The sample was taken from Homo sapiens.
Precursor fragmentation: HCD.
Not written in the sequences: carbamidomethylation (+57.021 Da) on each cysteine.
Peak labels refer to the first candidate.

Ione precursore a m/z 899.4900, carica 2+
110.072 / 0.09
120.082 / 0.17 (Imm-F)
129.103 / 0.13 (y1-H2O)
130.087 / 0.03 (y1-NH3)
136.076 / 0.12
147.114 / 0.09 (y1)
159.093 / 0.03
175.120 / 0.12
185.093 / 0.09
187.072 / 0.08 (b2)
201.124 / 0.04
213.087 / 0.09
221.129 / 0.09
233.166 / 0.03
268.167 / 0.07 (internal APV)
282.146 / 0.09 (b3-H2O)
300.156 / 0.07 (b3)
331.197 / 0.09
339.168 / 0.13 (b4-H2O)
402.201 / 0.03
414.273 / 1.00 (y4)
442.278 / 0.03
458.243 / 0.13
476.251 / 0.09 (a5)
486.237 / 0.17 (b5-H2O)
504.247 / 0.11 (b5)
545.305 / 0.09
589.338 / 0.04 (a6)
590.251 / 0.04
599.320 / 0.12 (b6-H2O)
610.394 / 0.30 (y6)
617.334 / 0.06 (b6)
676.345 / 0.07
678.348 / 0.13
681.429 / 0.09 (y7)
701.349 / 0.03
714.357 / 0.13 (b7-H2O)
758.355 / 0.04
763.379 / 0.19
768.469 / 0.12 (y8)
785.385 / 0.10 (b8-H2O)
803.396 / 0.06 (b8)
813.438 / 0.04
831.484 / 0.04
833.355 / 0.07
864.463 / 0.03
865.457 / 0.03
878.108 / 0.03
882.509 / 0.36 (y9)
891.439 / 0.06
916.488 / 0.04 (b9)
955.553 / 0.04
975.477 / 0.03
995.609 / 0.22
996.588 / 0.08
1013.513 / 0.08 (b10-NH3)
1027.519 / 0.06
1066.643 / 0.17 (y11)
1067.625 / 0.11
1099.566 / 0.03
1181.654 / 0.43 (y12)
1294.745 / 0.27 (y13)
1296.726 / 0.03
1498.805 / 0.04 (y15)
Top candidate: EGLGFLDALNSAPVPGIK
Confidence in the match: high
Formula: C82H132N20O25; Monoisotopic mass: 1796.9672 Da; Precursor mass error: -1.0 ppm; Intensity explained: 65%; Protein's organism: Homo sapiens; Neutral mass: 1796.965 Da; Order taken from the database: E1-G2, G4-F5, P13-V14, P15-I17